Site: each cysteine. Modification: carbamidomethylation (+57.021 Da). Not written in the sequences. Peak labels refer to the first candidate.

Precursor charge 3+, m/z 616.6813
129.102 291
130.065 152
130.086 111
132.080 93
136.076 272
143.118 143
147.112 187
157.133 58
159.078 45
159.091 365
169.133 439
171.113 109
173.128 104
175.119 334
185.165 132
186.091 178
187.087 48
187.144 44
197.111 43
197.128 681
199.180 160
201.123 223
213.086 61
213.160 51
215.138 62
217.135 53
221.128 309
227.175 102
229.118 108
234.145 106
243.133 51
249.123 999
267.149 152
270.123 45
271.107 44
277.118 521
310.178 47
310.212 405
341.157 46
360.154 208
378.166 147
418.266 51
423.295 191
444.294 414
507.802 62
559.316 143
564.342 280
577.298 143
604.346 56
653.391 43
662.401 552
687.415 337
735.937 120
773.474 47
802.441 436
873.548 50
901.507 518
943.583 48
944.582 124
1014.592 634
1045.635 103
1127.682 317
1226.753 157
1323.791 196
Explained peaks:
175.119  y1
444.294  y4
559.316  y5
687.415  y6
802.441  y7
901.507  y8
1014.592  y9
507.802  y9^2
1127.682  y10
564.342  y10^2
1226.753  y11
1323.791  y12
662.401  y12^2
735.937  y13^2
277.118  b2
378.166  b3
653.391  y12-H2O^2
360.154  b3-H2O
249.123  a2
143.118  int. GI-CO
169.133  int. PV-CO
171.113  int. GI
185.165  int. VI-CO
197.128  int. PV
199.180  int. IL-CO
213.160  int. VI
227.175  int. IL
310.212  int. PVI
423.295  int. PVIL
Candidate: FETFPVILVDKDGIVR (0.99)
Calculated mass: 1847.0193 Da | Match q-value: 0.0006 | Protein match: Photosystem II CP47 reaction center protein (psbB, G9FIA1) | Position in protein: 363-378 | Precursor neutral mass: 1847.022 Da

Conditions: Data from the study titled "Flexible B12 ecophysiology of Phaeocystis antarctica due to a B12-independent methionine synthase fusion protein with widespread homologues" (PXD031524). Source species: Phaeocystis antarctica. Tryptic digests of culture proteins; trap and C18 reverse-phase nano-LC (140 min gradient) on a Q Exactive Orbitrap, data-dependent top-10 MS2, label-free. Digestion protease: trypsin. Acquired on Q Exactive.